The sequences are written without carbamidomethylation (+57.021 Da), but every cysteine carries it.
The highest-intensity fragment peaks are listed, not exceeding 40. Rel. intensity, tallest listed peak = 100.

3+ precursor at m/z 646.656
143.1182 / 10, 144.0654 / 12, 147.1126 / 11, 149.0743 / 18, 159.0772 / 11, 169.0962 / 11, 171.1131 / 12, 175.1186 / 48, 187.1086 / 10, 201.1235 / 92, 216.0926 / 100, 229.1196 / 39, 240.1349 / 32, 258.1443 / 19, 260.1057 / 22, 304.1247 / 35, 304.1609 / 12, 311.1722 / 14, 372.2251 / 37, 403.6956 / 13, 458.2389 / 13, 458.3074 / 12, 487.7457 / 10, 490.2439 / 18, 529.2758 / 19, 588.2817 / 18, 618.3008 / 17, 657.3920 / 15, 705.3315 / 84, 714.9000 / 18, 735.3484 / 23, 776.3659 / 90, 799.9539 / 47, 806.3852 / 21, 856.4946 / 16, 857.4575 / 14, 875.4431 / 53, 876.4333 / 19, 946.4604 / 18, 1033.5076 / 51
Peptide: MQSVAAFAVSAVASQWER (high)
Modifications: none
Molecular formula: C85H132N24O26S
Protein's organism: Bos taurus
Measured neutral mass: 1936.946 Da
Matched peaks: 143.1182: internal VA-CO, 159.0772: internal SA, 169.0962: internal SV-H2O, 171.1131: internal VA, 175.1186: y1, 187.1086: internal SV, 240.1349: internal SVA-H2O, 258.1443: internal SVA, 260.1057: b2, 304.1609: y2, 490.2439: y3, 588.2817: b6, 618.3008: y4, 705.3315: y5, 735.3484: b7, 776.3659: y6, 806.3852: b8, 875.4431: y7, 946.4604: y8, 1033.5076: y9

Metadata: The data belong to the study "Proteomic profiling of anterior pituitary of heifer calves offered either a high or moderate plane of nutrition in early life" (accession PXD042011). The sample was sourced from Bos taurus. Experimental condition: material: anterior pituitary; treatment: high plane of nutrition; time: 21 weeks of age. Proteins were cut into peptides with trypsin. These are HCD spectra acquired on Q Exactive HF.